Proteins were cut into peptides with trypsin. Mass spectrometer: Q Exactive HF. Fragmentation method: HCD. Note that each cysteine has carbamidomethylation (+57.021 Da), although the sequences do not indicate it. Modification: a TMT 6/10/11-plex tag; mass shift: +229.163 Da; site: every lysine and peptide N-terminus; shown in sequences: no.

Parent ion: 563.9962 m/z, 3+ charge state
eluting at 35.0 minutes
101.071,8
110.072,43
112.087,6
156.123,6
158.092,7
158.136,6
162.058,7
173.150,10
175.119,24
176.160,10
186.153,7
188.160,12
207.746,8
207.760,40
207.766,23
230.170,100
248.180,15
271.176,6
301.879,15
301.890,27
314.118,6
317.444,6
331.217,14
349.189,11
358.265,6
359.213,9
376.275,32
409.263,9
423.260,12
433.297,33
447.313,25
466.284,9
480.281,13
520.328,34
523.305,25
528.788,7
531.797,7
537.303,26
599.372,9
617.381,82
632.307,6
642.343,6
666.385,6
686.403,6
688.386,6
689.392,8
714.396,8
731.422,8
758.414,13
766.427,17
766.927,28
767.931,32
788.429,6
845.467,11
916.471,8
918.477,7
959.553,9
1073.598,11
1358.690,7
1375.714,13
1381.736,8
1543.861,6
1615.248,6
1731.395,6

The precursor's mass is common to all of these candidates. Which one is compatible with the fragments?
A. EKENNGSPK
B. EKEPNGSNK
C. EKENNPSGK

Select C (EKENNPSGK).

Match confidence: confident
Identified fragments:
230.17  tag ion
617.38  y4
520.33  y3
433.30  y2
376.28  y1
537.30  b5++
331.22  a1
480.28  b4++
423.26  b3++
1073.60  b5
845.47  y6
959.55  b4
599.37  y4-H2O
359.21  b1
714.40  y5-NH3
731.42  y5
528.79  b5-NH3++
358.27  y1-H2O
666.39  y8++